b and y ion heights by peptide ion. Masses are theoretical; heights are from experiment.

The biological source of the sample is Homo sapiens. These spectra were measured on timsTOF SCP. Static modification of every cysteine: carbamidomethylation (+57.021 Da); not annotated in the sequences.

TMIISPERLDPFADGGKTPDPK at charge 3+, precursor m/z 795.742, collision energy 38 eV
233.095 100 b2
244.166 97 y2
346.180 42 b3
359.193 46 y3
456.245 72 y4
459.264 20 b4
493.251 63 y10^2+
546.296 45 b5
557.293 41 y5
578.805 91 b10^2+
615.312 56 y12^2+
627.332 32 b11^2+
685.388 69 y6
729.367 42 y14^2+
799.431 56 y8
914.458 21 y9
920.465 25 y17^2+
963.981 56 y18^2+
1014.017 19 b19^2+
1020.523 10 y19^2+
1071.530 51 b20^2+
1142.586 73 y21^2+
1156.603 31 b10
1229.616 34 y12

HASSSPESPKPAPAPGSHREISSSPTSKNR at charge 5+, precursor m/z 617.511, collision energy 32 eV
209.103 23 b2
289.162 19 y2
296.135 38 b3
303.172 74 y5^2+
351.698 100 y6^2+
395.214 51 y7^2+
417.257 37 y3
470.199 25 b5
482.246 47 y9^2+
504.289 65 y4
504.741 88 b10^2+
553.267 43 b11^2+
588.786 70 b12^2+
605.337 74 y5
672.831 34 b14^2+
696.295 79 b7
702.389 53 y6
783.327 84 b8
870.443 55 y16^2+
880.380 21 b9
954.488 18 y18^2+
1008.474 29 b10
1038.533 32 y20^2+
1076.569 29 y10

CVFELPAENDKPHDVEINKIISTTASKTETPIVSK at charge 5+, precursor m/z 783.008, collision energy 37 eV
234.145 37 y2
260.106 55 b2
272.179 27 y5^2+
333.213 18 y3
407.175 56 b3
446.297 27 y4
501.795 45 y9^2+
536.217 100 b4
543.350 20 y5
545.311 22 y10^2+
631.354 28 y12^2+
644.398 14 y6
649.301 18 b5
652.303 32 b11^2+
681.877 30 y13^2+
700.829 37 b12^2+
725.393 15 y14^2+
773.440 29 y7
781.935 77 y15^2+
817.391 21 b7
838.477 44 y16^2+
874.488 21 y8
876.406 6 b15^2+
946.434 26 b8
959.546 26 y18^2+
1089.615 7 y10
1130.144 14 y21^2+
1411.705 12 b25^2+

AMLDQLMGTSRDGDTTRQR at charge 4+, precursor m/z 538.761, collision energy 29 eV
303.178 25 y2
316.169 14 b3
331.191 100 y5^2+
417.215 54 y7^2+
431.196 21 b4
459.279 11 y3
474.728 49 y8^2+
552.779 50 y9^2+
560.326 24 y4
602.794 23 b11^2+
646.819 22 y11^2+
661.374 15 y5
675.329 85 y12^2+
688.818 25 b13^2+
740.850 45 y13^2+
776.401 23 y6
796.856 34 b15^2+
797.392 37 y14^2+
833.422 15 y7
861.421 23 y15^2+
918.935 33 y16^2+
925.430 20 b17^2+

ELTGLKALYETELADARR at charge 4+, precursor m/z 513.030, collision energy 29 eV
344.182 62 b3
351.206 72 y6^2+
402.257 80 y3
466.251 81 y8^2+
514.287 100 b5
530.773 82 y9^2+
588.321 41 y5
668.846 62 y11^2+
704.365 80 y12^2+
768.412 77 y13^2+

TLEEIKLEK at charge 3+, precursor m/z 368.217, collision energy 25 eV
276.155 100 y2
344.182 22 b3
389.239 41 y3
444.755 60 y7^2+
501.298 46 y8^2+
517.334 54 y4
630.419 15 y5
759.461 22 y6

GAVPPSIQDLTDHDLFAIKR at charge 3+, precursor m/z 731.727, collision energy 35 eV
228.134 52 b3
325.187 49 b4
416.298 46 y3
431.761 61 y7^2+
487.335 42 y4
500.290 33 y8^2+
557.804 54 y9^2+
608.328 38 y10^2+
622.356 28 b7
634.404 100 y5
664.870 38 y11^2+
666.333 22 b13^2+
722.383 43 y12^2+
723.847 17 b14^2+
747.488 53 y6
750.414 39 b8
780.389 7 b15^2+
786.412 48 y13^2+
842.954 20 y14^2+
862.515 7 y7
886.471 73 y15^2+
934.997 44 y16^2+
983.523 65 y17^2+
999.573 14 y8
1114.600 35 y9

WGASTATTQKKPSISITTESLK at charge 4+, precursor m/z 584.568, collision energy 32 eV
244.108 28 b2
260.197 9 y2
315.145 21 b3
339.687 12 y6^2+
347.229 35 y3
396.229 13 y7^2+
402.177 18 b4
439.745 8 y8^2+
476.271 16 y4
496.287 9 y9^2+
503.225 9 b5
574.262 14 b6
577.319 57 y5
580.807 3 b11^2+
588.330 16 y11^2+
629.333 11 b12^2+
652.377 6 y12^2+
672.849 18 b13^2+
675.310 2 b7
678.367 100 y6
716.424 12 y13^2+
729.391 9 b14^2+
780.454 18 y14^2+
791.451 14 y7
829.449 10 b16^2+
830.978 10 y15^2+
878.483 46 y8
879.973 11 b17^2+
881.501 8 y16^2+
917.020 9 y17^2+
967.544 13 y18^2+
991.567 10 y9
1011.060 6 y19^2+
1032.511 6 b10
1078.599 11 y10
1175.652 10 y11
1303.747 14 y12